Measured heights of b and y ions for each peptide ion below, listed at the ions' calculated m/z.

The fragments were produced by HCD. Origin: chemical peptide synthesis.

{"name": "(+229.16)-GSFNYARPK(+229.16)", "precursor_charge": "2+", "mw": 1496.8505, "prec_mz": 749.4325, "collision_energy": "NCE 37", "mz": [287.192,374.224,376.276,473.328,513.272,521.292,561.798,635.335,700.467,798.398,869.435,977.573,1025.537,1124.641,1211.673], "intensity": [18,25,24,100,24,12,9,29,12,16,26,14,26,12,14], "annotation": ["b1","b2","y1","y2","b7(2+)","b3","b8(2+)","b4","y4","b5","b6","y6","b7","y7","y8"]}

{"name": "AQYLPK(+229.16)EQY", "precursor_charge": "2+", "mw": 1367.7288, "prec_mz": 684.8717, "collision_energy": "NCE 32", "mz": [182.081,200.103,363.166,447.250,796.440,893.493,1006.577,1169.640], "intensity": [2,67,22,4,6,100,14,12], "annotation": ["y1","b2","b3","y5(2+)","y4","y5","y6","y7"]}

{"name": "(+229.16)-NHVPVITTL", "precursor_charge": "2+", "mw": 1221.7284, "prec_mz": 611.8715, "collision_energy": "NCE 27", "mz": [233.150,334.197,339.200,344.213,388.734,445.276,447.281,481.272,495.800,546.324,580.340,643.403,776.462,889.546,990.593], "intensity": [31,19,15,2,92,77,5,14,42,19,100,20,19,25,6], "annotation": ["y2","y3","b4(2+)","b1","b5(2+)","b6(2+)","y4","b2","b7(2+)","b8(2+)","b3","y6","b5","b6","b7"]}

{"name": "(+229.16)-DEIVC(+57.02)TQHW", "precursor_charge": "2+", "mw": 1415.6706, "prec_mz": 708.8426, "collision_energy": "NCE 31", "mz": [205.097,342.156,345.197,470.215,474.240,571.262,587.324,606.798,686.392,731.293,830.361,846.423,943.445,947.471,1072.488,1075.529,1212.588], "intensity": [3,78,10,2,29,4,63,38,83,7,4,45,2,43,3,100,2], "annotation": ["y1","y2","b1","y3","b2","y4","b3","b8(2+)","b4","y5","y6","b5","y7","b6","y8","b7","b8"]}

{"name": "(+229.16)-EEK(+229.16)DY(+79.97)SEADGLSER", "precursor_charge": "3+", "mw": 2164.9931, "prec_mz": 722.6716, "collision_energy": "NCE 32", "mz": [175.119,304.162,359.213,391.194,423.260,480.774,488.255,561.299,602.289,645.805,676.326,710.326,745.844,747.363,803.358,831.869,839.880,876.406,888.411,904.401,931.927,963.438,996.448,1206.467,1321.494], "intensity": [31,2,8,4,9,63,8,71,10,4,6,23,12,11,100,15,8,3,15,4,4,4,19,11,3], "annotation": ["y1","y2","b1","y3","b3(2+)","b4(2+)","b2","y5","b5(2+)","b6(2+)","y6","b7(2+)","b8(2+)","y7","b9(2+)","b10(2+)","y12(2+)","y8","b11(2+)","y13(2+)","b12(2+)","y9","b13(2+)","y10","y11"]}

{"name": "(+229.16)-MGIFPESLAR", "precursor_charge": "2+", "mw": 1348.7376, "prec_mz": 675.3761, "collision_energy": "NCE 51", "mz": [175.119,246.156,359.240,361.211,418.232,446.272,495.274,531.316,575.315,672.367,678.385,775.437,819.436,904.480,989.541], "intensity": [71,10,3,39,100,18,1,81,2,7,43,1,2,4,1], "annotation": ["y1","y2","y3","b1","b2","y4","y9(2+)","b3","y5","y6","b4","b5","y7","b6","y9"]}

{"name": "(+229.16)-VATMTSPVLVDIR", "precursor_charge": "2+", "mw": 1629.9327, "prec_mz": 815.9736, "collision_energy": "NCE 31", "mz": [175.119,288.203,329.239,400.276,501.323,615.382,632.364,733.412,820.444,999.583,1016.565,1228.717,1231.672,1302.709,1343.744], "intensity": [7,100,20,11,10,4,6,7,12,9,7,5,5,9,19], "annotation": ["y1","y2","b1","b2","b3","y5","b4","b5","b6","y9","b8","b10","y11","y12","b11"]}

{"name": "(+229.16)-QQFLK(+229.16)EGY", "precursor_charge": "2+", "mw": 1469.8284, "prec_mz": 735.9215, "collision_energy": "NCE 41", "mz": [182.081,358.229,486.287,552.352,616.874,633.356,645.385,725.403,746.440,838.487,985.556,1113.614], "intensity": [6,84,100,16,10,96,6,48,61,30,23,18], "annotation": ["y1","b1","b2","b5(2+)","b6(2+)","b3","b7(2+)","y4","b4","y5","y6","y7"]}

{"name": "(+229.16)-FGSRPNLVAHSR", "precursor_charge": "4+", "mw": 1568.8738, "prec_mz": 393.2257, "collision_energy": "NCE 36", "mz": [175.119,200.109,235.627,262.151,339.200,377.239,387.727,399.210,434.260,444.748,470.247,501.290,521.292,550.824,569.315,586.343,597.329,677.393,682.399,796.442,888.489,893.495,1001.573], "intensity": [29,15,4,33,13,5,4,26,5,100,46,19,6,11,8,5,6,1,1,2,4,1,1], "annotation": ["y1","y3(2+)","y4(2+)","y2","b4(2+)","b1","b5(2+)","y3","b2","b6(2+)","y4","b7(2+)","b3","b8(2+)","y5","b9(2+)","y11(2+)","b4","y6","y7","b6","y8","b7"]}

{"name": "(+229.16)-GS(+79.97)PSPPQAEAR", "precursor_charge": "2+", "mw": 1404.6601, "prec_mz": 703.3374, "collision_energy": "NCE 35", "mz": [175.119,246.156,287.192,384.704,454.190,574.294,638.275,768.400,952.485], "intensity": [28,31,15,4,37,5,8,44,100], "annotation": ["y1","y2","b1","y7(2+)","b2","y5","b4","y7","y9"]}